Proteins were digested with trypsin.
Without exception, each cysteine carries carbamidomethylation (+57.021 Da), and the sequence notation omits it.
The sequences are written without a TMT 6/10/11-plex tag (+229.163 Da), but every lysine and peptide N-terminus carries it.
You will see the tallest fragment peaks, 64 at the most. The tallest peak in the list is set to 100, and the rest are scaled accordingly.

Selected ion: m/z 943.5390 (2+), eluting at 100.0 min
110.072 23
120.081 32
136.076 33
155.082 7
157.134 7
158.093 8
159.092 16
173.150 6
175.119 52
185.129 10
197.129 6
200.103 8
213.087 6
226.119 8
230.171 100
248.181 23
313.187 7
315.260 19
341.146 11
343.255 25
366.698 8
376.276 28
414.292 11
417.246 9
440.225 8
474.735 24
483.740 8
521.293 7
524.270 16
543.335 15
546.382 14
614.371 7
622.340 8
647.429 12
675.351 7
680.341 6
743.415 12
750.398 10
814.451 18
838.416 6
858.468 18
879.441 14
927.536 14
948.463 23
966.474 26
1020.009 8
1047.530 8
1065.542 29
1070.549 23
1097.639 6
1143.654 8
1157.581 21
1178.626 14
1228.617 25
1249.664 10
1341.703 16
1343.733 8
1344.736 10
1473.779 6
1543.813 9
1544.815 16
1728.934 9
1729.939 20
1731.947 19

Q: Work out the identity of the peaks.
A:
175.119,y1
417.246,y3
1143.654,y10
1343.733,y12
1543.813,y14
343.255,b1
414.292,b2
543.335,b3
614.371,b4
743.415,b5
814.451,b6
927.536,b7
1097.639,b9
158.093,y1-NH3
315.260,a1
159.092,imm. W
230.171,intact tag
1344.736,y12 isotope
1544.815,y14 isotope

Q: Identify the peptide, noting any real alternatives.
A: LAEAEALLGWSVLER
Estimated confidence: 0.99
Competing matches: none found
Probably mixed in: YQTQESVLAQLLASPDQIAELER/3 at m/z 944.51, with b2 521.293, b3 622.340, b4 750.398, y7 858.468, b5 879.441, b6 966.474, b7 1065.542, y9 1070.549, y10 1157.581, b8 1178.626, y11 1228.617, b9 1249.664, y12 1341.703